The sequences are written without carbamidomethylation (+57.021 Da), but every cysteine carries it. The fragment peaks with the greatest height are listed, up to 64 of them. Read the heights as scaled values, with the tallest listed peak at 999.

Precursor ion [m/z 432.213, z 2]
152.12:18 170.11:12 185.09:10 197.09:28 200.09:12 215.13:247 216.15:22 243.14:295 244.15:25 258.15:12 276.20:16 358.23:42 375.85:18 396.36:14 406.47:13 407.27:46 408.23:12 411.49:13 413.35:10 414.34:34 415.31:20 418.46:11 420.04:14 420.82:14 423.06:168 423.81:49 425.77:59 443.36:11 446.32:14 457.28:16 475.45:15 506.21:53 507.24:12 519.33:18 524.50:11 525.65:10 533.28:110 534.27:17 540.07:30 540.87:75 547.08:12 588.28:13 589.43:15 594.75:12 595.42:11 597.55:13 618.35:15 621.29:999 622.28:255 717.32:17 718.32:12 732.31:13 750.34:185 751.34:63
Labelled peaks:
y(3) +MEK 407.27
y(4) +V 506.21
y(5) +D 621.29
y(6) +E 750.34
b(2) +LE 243.14
b(3) +D 358.23
a(2) 215.13
parent-H2O^2 423.06
y(3)+i 408.23
y(4)+i 507.24
y(5)+i 622.28
y(6)+i 751.34
Assignment: LEDVMEK - 85% / IEDVMEK - 10%
Molecular formula: C36H62N8O14S; Theoretical neutral mass: 862.4106 Da; Share of listed intensity explained: 73%; Measured neutral mass: 862.411 Da; Stretches of unproven order: M5-K7

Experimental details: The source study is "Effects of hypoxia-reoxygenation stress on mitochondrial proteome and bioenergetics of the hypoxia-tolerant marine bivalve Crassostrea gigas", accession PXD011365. Sampled organism(s): Magallana gigas. Experimental condition: material: gill mitochondria; extract: phosphoprotein-enriched mitochondrial proteins. Peptides were produced with trypsin as the protease. Fragment m/z values are accurate only to about 0.5.